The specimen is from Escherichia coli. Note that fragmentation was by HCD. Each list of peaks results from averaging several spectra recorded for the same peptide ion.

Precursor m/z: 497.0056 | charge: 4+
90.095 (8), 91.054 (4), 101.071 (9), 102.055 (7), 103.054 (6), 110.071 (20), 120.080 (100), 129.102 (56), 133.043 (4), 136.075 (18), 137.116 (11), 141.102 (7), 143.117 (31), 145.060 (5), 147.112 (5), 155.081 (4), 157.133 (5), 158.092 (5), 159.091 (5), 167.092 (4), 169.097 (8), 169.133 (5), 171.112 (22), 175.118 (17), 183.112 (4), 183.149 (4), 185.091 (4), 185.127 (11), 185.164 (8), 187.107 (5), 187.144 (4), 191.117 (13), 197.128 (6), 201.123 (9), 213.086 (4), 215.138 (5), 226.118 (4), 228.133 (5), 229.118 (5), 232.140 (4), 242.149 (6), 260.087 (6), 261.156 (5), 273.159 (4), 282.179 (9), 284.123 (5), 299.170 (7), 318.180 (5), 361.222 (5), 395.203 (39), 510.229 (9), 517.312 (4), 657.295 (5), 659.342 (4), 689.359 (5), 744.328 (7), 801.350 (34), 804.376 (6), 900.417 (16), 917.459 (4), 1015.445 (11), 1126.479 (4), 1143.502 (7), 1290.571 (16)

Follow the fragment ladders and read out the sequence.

Since the precursor at m/z 497.0056 has charge 4+, its neutral mass is 1983.993 Da.

The y series is read from the C-terminus and starts from water plus a proton (19.018):
y1 175.118: +156.100 = R
y2 232.140: +57.022 = G
y3 395.203: +163.063 = Y
y4 510.229: +115.026 = D
y5 657.295: +147.066 = F
y6 744.328: +87.033 = S
y7 801.350: +57.022 = G
y8 900.417: +99.067 = V
y9 1015.445: +115.028 = D
y10 1143.502: +128.057 = Q
y11 1290.571: +147.069 = F
Subtracting the last y ion from MH+: 694.43 = a gap that this step does not resolve

b fragments, read from the N-terminus, starting with one proton (1.007):
b2 171.112: +170.105 = maybe A + V, or G + L/I; order not shown
b3 318.180: +147.068 = F

b 318.180 plus y 1290.571 differs from the neutral mass plus two protons by 377.26 = a gap that this step does not resolve

Sequence with mass gaps: <170.105>F<377.26>FQDVGSFDYGR.

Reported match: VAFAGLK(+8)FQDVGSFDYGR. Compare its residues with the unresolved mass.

170.105 Da is VA, whose residues add up to 170.106.
377.26 Da is AGLK(+8), whose residues add up to 377.252.
Total: 1983.993 Da calculated, 1983.993 Da from the precursor.

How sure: 0.99
Peaks accounted for: 175.118 = y1+ +R; 232.140 = y2+ +G; 395.203 = y3+ +Y; 510.229 = y4+ +D; 657.295 = y5+ +F; 744.328 = y6+ +S; 801.350 = y7+ +G; 900.417 = y8+ +V; 1015.445 = y9+ +D; 1143.502 = y10+ +Q; 1290.571 = y11+ +F; 171.112 = b2+ +VA; 318.180 = b3+ +F; 158.092 = y1-NH3+; 1126.479 = y10-NH3+; 143.117 = a2+; 145.060 = int(GS); 242.149 = int(AGL); 101.071 = imm Q; 120.080 = imm F; 136.075 = imm Y